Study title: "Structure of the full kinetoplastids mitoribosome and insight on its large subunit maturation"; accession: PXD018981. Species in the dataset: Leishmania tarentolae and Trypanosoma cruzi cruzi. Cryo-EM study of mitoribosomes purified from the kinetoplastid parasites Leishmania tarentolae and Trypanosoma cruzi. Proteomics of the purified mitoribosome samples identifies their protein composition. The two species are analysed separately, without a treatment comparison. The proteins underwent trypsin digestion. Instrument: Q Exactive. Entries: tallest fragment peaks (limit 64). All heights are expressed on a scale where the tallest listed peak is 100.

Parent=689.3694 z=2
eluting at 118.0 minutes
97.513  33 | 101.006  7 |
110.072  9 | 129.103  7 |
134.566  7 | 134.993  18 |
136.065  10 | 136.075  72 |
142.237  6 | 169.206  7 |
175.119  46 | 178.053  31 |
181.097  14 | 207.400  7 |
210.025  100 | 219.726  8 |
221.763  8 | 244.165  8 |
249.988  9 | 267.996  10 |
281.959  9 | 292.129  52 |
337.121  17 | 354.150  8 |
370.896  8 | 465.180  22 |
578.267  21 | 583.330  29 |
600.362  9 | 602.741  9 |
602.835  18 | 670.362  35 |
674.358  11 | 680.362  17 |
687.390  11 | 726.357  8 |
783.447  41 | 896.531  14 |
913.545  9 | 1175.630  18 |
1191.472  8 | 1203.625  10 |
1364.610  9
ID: [Acetyl]-MYQLLSPRTAR
Conf.: 99%
Modified residues: acetylation on the N-terminus
Elemental formula: C60H100N18O17S
Monoisotopic mass: 1376.7235 Da
Matched intensity: 54%
Cleavages seen: 7 of 10
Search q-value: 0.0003
Order taken from the database: P7-A10
Identified fragments:
136.075  immonium Y
175.119  y1
292.129  internal YQ
337.121  b2
465.180  b3
578.267  b4
583.330  y5-17
600.362  y5
602.835  y10^2
670.362  y6-17
680.362  precursor-18^2
687.390  y6
783.447  y7-17
896.531  y8-17
913.545  y8
1175.630  a10
1203.625  b10